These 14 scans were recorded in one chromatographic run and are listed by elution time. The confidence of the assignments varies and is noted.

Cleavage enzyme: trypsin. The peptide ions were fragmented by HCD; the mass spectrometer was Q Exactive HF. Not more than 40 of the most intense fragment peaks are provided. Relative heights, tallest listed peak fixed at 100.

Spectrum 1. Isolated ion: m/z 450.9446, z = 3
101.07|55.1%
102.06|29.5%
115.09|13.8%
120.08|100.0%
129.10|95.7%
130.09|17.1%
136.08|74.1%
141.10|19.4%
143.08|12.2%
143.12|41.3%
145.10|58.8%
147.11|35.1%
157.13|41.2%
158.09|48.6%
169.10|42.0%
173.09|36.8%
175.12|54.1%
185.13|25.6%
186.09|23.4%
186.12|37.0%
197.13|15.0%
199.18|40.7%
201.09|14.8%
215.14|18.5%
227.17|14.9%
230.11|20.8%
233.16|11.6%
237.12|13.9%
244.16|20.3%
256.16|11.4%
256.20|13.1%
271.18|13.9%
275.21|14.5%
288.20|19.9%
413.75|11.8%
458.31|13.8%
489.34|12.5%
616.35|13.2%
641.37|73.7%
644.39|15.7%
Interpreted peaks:
175.12  y1+
641.37  y7+
413.75  y8++
227.17  b2+
158.09  y1-NH3+
199.18  a2+
Leading candidate: LLAAGVK(cam)PAGLGAR, probability 25%; alternatively (cam)-LLAAGVKPAGLGAR, probability 10%; alternatively something else, probability 65%
Positional isomers that this scan does not fully resolve.
Precursor neutral mass: 1349.812 Da

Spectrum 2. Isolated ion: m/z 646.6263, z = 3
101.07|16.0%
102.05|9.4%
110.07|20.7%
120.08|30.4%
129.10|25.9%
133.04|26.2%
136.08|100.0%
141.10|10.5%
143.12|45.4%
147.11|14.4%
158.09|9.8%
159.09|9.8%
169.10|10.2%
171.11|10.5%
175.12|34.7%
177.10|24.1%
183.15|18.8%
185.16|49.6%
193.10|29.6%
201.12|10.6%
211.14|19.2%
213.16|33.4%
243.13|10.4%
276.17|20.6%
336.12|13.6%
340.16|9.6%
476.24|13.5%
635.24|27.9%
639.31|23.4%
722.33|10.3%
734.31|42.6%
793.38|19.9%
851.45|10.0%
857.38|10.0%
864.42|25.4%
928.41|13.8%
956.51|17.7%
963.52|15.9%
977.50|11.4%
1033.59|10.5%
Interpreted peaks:
175.12  y1+
276.17  y2+
476.24  y4+
639.31  y5+
857.38  y7+
928.41  y8+
336.12  b2+
635.24  b5+
734.31  b6+
158.09  y1-NH3+
793.38  y7-CH4SO+
864.42  y8-CH4SO+
977.50  y9-CH4SO+
193.10  a1+
102.05  immonium E
136.08  immonium Y
Leading candidate: (cam)-YDANNVYLAAM(ox)YAETR, probability 75%; alternatively something else, probability 25%
Precursor neutral mass: 1936.857 Da

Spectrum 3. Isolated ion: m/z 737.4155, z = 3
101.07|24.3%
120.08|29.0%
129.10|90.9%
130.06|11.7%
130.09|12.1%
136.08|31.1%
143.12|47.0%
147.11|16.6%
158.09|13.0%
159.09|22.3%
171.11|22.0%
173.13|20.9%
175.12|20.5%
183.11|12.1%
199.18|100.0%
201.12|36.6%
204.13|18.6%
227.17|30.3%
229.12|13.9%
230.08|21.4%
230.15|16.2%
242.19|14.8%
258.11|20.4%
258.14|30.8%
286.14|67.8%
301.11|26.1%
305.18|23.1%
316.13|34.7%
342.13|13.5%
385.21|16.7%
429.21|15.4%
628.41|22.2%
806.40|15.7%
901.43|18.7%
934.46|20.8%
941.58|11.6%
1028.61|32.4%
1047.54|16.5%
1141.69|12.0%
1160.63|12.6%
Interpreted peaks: no assignments
Leading candidate: unassigned
Precursor neutral mass: 2209.225 Da

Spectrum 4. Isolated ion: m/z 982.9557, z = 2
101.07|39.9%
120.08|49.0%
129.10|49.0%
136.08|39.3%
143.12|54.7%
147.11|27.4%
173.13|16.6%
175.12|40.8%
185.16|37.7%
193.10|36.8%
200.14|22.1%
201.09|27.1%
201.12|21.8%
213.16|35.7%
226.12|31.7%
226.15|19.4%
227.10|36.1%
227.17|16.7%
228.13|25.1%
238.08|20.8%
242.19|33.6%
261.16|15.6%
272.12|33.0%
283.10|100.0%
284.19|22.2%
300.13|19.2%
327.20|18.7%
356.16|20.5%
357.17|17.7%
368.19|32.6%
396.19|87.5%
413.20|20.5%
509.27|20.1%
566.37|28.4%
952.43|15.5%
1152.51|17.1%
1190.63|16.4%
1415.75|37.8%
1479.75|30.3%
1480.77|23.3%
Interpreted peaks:
147.11  y1+
952.43  y8+
1152.51  y10+
300.13  b2+
129.10  y1-H2O+
283.10  b2-NH3+
396.19  b3-NH3+
509.27  b4-NH3+
272.12  internal AAE
101.07  immonium Q
Leading candidate: (cam)-QNLIESAAEASEELM(ox)EK, probability 40%; alternatively something else, probability 60%
Precursor neutral mass: 1963.897 Da

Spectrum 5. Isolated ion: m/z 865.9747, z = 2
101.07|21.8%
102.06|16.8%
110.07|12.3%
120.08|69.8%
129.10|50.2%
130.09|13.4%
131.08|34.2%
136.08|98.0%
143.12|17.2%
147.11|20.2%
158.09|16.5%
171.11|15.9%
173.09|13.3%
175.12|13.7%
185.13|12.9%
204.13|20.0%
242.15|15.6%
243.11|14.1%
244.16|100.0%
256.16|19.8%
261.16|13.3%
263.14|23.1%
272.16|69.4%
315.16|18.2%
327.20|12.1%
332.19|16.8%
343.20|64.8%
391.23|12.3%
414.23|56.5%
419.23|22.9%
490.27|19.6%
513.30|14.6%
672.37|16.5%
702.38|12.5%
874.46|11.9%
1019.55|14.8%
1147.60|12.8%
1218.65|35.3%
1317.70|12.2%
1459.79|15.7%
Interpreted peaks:
147.11  y1+
672.37  y6+
1019.55  y9+
1147.60  y10+
1218.65  y11+
1317.70  y12+
1459.79  y14+
272.16  b2+
343.20  b3+
414.23  b4+
513.30  b5+
129.10  y1-H2O+
130.09  y1-NH3+
131.08  a1+
244.16  a2+
143.12  internal AV-CO
171.11  internal AV
185.13  internal LA
242.15  internal AAV
256.16  internal LAA
101.07  immonium Q
120.08  immonium F
Leading candidate: (cam)-TLAAVAQTFVNNSPLK, probability 60%; alternatively something else, probability 40%
Precursor neutral mass: 1729.935 Da

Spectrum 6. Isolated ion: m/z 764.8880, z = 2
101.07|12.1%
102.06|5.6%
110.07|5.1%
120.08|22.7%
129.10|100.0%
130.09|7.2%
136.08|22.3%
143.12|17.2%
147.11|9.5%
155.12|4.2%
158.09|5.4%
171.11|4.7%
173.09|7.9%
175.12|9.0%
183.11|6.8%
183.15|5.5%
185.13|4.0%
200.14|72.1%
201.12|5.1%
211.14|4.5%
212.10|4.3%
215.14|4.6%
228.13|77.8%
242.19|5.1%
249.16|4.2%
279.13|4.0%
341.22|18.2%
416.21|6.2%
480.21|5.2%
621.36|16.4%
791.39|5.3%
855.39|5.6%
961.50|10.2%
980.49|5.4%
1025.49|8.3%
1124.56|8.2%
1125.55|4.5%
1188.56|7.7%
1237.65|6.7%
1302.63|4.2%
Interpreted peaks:
147.11  y1+
480.21  y4+
855.39  y7+
1025.49  y9+
1188.56  y10+
228.13  b2+
341.22  b3+
130.09  y1-NH3+
416.21  y4-CH4SO+
791.39  y7-CH4SO+
961.50  y9-CH4SO+
1124.56  y10-CH4SO+
1237.65  y11-CH4SO+
129.10  a1+
200.14  a2+
143.12  internal GI-CO
171.11  internal GI
185.13  internal AL
120.08  immonium F
136.08  immonium Y
Leading candidate: (cam)-VALYGIDFLM(ox)ADK, probability 70%; alternatively something else, probability 30%
Precursor neutral mass: 1527.761 Da

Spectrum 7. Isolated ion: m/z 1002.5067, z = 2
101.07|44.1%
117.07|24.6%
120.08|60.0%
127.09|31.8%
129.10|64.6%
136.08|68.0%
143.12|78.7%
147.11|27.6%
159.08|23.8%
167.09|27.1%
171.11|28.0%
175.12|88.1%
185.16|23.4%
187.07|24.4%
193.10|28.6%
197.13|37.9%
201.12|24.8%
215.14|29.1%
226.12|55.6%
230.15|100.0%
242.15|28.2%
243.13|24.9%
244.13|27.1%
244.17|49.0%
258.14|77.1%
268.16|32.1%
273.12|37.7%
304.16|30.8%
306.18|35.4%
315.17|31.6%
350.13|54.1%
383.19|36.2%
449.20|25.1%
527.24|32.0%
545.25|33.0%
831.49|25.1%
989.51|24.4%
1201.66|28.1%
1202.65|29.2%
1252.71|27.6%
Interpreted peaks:
147.11  y1+
244.17  y2+
989.51  y9+
258.14  b2+
545.25  b5+
129.10  y1-H2O+
527.24  b5-H2O+
117.07  a1+
230.15  a2+
315.17  internal LNS
Leading candidate: (cam)-SLADTLEEVLNSSTDKPK, probability 20%; alternatively SLGGASQLALGRGFPAC(cam)GER, probability 15%; alternatively something else, probability 65%
More than one sequence is compatible with the scan.
Precursor neutral mass: 2002.999 Da

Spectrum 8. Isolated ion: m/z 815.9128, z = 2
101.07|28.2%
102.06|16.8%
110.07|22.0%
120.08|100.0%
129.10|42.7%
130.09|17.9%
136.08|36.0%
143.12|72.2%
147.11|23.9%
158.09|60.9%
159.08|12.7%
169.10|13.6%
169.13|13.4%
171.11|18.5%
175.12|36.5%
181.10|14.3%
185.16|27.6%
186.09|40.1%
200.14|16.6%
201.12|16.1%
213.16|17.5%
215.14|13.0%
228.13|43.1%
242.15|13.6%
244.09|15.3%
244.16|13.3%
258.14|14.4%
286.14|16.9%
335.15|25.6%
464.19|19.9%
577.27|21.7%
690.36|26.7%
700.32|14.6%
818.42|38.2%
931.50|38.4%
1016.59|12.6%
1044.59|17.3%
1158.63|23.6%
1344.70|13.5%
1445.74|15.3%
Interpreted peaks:
175.12  y1+
335.15  y2+
464.19  y3+
577.27  y4+
690.36  y5+
818.42  y6+
931.50  y7+
1044.59  y8+
1158.63  y9+
1344.70  y11+
1445.74  y12+
186.09  b2+
700.32  b7+
158.09  a2+
101.07  immonium Q
102.06  immonium E
Leading candidate: (cam)-GATGENLLQLLEC(cam)R, probability 70%; alternatively something else, probability 30%
Precursor neutral mass: 1629.811 Da

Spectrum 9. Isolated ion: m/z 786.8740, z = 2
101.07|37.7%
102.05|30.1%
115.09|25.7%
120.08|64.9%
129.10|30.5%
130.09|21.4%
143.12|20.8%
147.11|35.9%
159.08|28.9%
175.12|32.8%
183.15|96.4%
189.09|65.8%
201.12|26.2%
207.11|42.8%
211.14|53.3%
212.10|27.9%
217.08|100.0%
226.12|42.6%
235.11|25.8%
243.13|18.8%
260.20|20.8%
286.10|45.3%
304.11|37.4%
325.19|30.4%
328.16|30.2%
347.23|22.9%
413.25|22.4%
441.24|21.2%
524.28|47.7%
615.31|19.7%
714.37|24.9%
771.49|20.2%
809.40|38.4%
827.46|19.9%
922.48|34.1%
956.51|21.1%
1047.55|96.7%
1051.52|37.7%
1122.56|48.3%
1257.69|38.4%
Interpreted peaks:
147.11  y1+
260.20  y2+
347.23  y3+
809.40  y6+
922.48  y7+
1051.52  y8+
1122.56  y9+
217.08  b2+
304.11  b3+
129.10  y1-H2O+
130.09  y1-NH3+
286.10  b3-H2O+
189.09  a2+
102.05  immonium E
120.08  immonium F
Leading candidate: SESFAELFEE(cam)SLK, probability 40%; alternatively SESFAELFE(cam)ESLK, probability 35%; alternatively something else, probability 25%
Positional isomers that this scan does not fully resolve.
Precursor neutral mass: 1571.733 Da

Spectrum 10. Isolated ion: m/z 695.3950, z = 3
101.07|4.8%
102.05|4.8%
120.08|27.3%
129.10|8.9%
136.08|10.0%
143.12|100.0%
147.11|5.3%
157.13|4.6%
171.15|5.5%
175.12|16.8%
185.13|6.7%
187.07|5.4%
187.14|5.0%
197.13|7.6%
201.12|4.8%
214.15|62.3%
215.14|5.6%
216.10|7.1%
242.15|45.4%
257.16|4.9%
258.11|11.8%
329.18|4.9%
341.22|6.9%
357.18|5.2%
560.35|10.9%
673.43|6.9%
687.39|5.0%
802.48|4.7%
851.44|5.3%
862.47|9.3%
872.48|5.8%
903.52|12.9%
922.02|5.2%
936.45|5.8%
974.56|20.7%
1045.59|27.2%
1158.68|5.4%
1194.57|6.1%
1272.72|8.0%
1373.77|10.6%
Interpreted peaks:
175.12  y1+
560.35  y5+
673.43  y6+
802.48  y7+
903.52  y8+
974.56  y9+
1045.59  y10+
1158.68  y11+
1272.72  y12+
1373.77  y13+
687.39  y13++
872.48  y17++
922.02  y18++
242.15  b2+
341.22  b3+
143.12  a1+
214.15  a2+
157.13  internal AL-CO
185.13  internal AL
187.07  internal GE
187.14  internal LT-CO
197.13  internal LT-H2O
201.12  internal SL
215.14  internal LT
216.10  internal TN
258.11  internal GEA
329.18  internal LTN
357.18  internal AVGE
102.05  immonium E
Leading candidate: (cam)-LAVGEALTNLAATEIGSLKR, probability 70%; alternatively something else, probability 30%
Precursor neutral mass: 2083.163 Da

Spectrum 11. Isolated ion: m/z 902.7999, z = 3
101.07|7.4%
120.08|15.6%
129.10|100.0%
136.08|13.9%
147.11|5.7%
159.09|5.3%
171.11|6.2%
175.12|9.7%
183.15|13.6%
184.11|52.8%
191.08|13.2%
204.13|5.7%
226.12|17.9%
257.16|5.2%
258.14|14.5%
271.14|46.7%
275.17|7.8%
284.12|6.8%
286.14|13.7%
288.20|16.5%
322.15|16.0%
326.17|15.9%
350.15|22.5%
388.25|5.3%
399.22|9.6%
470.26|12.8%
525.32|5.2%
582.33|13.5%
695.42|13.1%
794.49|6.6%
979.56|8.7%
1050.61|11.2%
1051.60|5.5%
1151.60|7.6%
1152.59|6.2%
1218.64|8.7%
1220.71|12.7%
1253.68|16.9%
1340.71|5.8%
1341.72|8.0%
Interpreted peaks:
147.11  y1+
204.13  y2+
275.17  y3+
388.25  y4+
525.32  y5+
582.33  y6+
695.42  y7+
794.49  y8+
979.56  y10+
1050.61  y11+
1220.71  y13+
1218.64  y24++
271.14  b2+
257.16  y3-H2O+
258.14  y3-NH3+
129.10  a1+
171.11  internal LG
326.17  internal PID
120.08  immonium F
Leading candidate: (cam)-VNPIDFENSEGNLGLANAVLGHLAGK, probability 35%; alternatively something else, probability 65%
Precursor neutral mass: 2705.378 Da

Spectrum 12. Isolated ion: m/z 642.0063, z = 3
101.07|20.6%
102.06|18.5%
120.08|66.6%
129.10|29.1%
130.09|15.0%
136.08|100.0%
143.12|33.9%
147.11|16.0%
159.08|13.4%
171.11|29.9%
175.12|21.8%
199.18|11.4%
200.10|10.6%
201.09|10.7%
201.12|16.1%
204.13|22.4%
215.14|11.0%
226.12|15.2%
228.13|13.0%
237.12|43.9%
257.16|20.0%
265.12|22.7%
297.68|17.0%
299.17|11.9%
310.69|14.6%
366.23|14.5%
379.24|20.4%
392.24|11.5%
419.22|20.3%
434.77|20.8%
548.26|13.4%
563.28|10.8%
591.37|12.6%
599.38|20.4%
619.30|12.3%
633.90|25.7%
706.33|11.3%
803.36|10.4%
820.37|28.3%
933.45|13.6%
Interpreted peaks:
147.11  y1+
548.26  y4+
619.30  y5+
706.33  y6+
820.37  y7+
933.45  y8+
265.12  b2+
563.28  b5+
129.10  y1-H2O+
130.09  y1-NH3+
257.16  y2-H2O+
803.36  y7-NH3+
237.12  a2+
299.17  internal AQV
101.07  immonium Q
136.08  immonium Y
Leading candidate: TYAQVITTLINSAE(cam)SQK, probability 40%; alternatively something else, probability 60%
Precursor neutral mass: 1922.997 Da

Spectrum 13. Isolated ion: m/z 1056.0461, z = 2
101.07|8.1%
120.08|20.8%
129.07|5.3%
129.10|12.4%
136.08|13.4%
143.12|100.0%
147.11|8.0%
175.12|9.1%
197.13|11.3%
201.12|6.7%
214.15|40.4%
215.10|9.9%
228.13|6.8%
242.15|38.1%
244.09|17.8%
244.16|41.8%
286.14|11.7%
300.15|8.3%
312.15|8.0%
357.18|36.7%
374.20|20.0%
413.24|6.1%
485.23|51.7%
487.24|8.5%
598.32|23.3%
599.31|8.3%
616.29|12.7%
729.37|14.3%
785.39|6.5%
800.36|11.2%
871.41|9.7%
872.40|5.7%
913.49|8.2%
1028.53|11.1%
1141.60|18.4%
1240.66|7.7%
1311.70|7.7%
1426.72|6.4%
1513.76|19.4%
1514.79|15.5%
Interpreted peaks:
147.11  y1+
244.16  y2+
487.24  y4+
616.29  y5+
729.37  y6+
913.49  y8+
1028.53  y9+
1141.60  y10+
1240.66  y11+
1311.70  y12+
1426.72  y13+
1513.76  y14+
242.15  b2+
357.18  b3+
485.23  b4+
598.32  b5+
800.36  b7+
871.41  b8+
129.10  y1-H2O+
143.12  a1+
214.15  a2+
201.12  internal IS
244.09  internal DQ
286.14  internal DAV
300.15  internal LDA
413.24  internal LDAI
101.07  immonium Q
Leading candidate: (cam)-IADQISDAVLDAILEQDPK, probability 75%; alternatively something else, probability 25%
Precursor neutral mass: 2110.078 Da

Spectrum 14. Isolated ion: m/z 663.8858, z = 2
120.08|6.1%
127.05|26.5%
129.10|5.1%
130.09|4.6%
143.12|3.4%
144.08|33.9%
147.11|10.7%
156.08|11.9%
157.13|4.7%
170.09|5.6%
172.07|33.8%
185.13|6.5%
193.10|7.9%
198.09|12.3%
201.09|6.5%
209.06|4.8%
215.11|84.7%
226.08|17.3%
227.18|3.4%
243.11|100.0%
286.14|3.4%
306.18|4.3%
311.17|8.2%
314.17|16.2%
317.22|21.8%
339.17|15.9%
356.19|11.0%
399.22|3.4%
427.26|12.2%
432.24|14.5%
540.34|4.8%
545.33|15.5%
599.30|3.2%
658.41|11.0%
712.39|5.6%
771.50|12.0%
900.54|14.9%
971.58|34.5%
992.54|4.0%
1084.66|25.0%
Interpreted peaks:
147.11  y1+
317.22  y3+
432.24  y4+
545.33  y5+
658.41  y6+
771.50  y7+
900.54  y8+
971.58  y9+
1084.66  y10+
172.07  b1+
243.11  b2+
356.19  b3+
129.10  y1-H2O+
130.09  y1-NH3+
226.08  b2-NH3+
339.17  b3-NH3+
992.54  b9-H2O+
144.08  a1+
215.11  a2+
157.13  internal AL-CO
185.13  internal AL
201.09  internal AE
227.18  internal LI
286.14  internal IDG
314.17  internal LAE
Leading candidate: (cam)-NALAELIIDGIK, probability 70%; alternatively something else, probability 30%
Precursor neutral mass: 1325.757 Da